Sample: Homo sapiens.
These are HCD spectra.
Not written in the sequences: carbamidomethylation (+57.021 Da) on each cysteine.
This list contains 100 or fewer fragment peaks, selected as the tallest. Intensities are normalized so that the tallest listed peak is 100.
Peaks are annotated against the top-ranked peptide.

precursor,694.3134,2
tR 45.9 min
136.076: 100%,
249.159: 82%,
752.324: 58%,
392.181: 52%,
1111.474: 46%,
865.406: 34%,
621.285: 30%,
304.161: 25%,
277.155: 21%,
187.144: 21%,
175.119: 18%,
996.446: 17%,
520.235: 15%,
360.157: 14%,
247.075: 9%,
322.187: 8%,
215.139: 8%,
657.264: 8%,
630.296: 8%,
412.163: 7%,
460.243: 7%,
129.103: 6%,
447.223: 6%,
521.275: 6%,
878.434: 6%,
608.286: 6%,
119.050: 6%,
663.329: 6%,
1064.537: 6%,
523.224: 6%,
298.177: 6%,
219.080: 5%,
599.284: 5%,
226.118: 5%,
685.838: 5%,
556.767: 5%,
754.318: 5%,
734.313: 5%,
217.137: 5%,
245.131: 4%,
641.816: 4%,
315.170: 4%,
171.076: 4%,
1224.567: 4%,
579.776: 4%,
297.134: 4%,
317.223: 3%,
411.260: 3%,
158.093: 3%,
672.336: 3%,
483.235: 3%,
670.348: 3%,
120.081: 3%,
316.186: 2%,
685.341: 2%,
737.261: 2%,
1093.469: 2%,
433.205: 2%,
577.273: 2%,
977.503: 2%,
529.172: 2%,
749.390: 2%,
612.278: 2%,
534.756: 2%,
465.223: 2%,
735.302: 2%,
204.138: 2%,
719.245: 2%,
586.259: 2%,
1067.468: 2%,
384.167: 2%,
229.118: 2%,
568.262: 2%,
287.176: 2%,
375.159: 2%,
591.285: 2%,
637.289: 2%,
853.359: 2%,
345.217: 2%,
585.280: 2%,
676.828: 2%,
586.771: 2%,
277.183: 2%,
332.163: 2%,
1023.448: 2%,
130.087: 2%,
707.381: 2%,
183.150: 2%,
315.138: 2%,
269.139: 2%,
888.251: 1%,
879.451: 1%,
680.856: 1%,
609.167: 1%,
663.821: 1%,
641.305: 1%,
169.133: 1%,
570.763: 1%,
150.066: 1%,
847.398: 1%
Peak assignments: 136.076 Y immonium; 249.159 a2; 752.324 y6; 392.181 b3; 1111.474 y9; 865.406 y7; 621.285 y5; 304.161 y2; 277.155 b2; 175.119 y1; 996.446 y8; 520.235 y4; 360.157 int. LDM; 247.075 int. DM; 523.224 b4; 219.080 int. DM-28; 734.313 y6-18; 217.137 int. ML-28; 245.131 int. ML; 1224.567 y10; 158.093 y1-17; 1093.469 y9-18; 433.205 y3; 735.302 y6-17; 229.118 int. LD; 847.398 y7-18
Suggested sequence: YLDMLMTSEER, 99%
PTMs: none; Monoisotopic mass: 1386.6159 Da; Matched intensity: 69%; Protein: Histone-lysine N-methyltransferase SMYD3 (SMYD3, Q9H7B4); Taxon: Homo sapiens; Neutral mass: 1386.612 Da; Order not shown by the fragments: none